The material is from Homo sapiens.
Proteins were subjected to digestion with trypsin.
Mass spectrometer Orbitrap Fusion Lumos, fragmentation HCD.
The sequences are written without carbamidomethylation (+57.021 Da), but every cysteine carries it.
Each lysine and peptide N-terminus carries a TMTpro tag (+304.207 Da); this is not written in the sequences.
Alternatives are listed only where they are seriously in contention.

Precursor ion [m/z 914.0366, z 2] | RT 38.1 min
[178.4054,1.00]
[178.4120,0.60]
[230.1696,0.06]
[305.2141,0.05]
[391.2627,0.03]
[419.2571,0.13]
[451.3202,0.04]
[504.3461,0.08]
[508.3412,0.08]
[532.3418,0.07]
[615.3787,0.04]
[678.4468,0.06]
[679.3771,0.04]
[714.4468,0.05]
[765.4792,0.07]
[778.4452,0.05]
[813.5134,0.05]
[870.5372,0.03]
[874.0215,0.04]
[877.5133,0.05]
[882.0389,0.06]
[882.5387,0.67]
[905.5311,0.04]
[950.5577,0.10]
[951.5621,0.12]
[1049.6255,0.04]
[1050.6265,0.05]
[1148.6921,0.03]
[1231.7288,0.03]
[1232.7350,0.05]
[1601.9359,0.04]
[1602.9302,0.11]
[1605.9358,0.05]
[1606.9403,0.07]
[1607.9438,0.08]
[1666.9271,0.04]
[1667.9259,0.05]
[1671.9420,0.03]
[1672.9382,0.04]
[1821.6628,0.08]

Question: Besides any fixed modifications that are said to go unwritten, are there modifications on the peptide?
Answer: Yep: oxidation on M3.

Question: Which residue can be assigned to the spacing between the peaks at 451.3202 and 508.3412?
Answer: Peak-to-peak difference 57.0210; matches glycine (G), residue mass 57.0215.

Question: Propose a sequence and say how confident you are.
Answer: NIM[+15.9949]VVGQSGLGK, near certain

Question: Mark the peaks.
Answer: 305.2141 (tag ion), 391.2627 (a1), 419.2571 (b1), 451.3202 (y1), 504.3461 (a2), 508.3412 (y2), 532.3418 (b2), 615.3787 (b3-CH4SO), 678.4468 (y4), 679.3771 (b3), 714.4468 (b4-CH4SO), 765.4792 (y5), 778.4452 (b4), 813.5134 (b5-CH4SO), 870.5372 (b6-CH4SO), 877.5133 (b5), 882.0389 (precursor-CH4SO++), 905.5311 (precursor-NH3++), 950.5577 (y7), 951.5621 (y7 isotope), 1049.6255 (y8), 1050.6265 (y8 isotope), 1148.6921 (y9), 1231.7288 (y10-CH4SO), 1232.7350 (y10-CH4SO isotope)

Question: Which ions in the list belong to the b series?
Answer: b1, b2, b3, b4 and b5.

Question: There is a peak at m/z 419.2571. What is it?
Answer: At m/z 419.2571: b1, corresponding to the first residue (N), charge 1+.

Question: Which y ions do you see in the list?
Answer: y1, y2, y4, y5, y7, y8 and y9.